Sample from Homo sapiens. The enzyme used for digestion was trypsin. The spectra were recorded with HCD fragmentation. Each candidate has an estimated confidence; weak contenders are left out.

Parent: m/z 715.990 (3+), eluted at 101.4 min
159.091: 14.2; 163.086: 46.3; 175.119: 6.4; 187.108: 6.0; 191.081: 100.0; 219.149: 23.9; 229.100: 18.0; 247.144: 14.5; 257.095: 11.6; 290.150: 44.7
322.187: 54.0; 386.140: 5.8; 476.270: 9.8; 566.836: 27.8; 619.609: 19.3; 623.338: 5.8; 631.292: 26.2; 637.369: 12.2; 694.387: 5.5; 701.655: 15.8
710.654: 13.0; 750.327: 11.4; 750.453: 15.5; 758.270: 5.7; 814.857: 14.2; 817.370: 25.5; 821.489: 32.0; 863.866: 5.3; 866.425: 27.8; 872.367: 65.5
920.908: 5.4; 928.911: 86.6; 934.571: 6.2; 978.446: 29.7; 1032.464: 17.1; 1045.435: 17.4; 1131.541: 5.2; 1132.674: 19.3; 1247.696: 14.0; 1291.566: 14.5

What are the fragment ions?
191.081	b1
928.911	y15^2
872.367	y14^2
322.187	y2
163.086	a1
290.150	b2
978.446	y16^2
631.292	y5
817.370	y6
619.609	y15^3
1032.464	y8
1291.566	y10
159.091	Imm-W
814.857	y13^2
750.327	y12^2
175.119	y1
187.108	int. VS
1131.541	y9

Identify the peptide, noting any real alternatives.
#1 [Carbamyl]-FVIDEAHC[Carbamidomethyl]VSQWGHDFR (secure)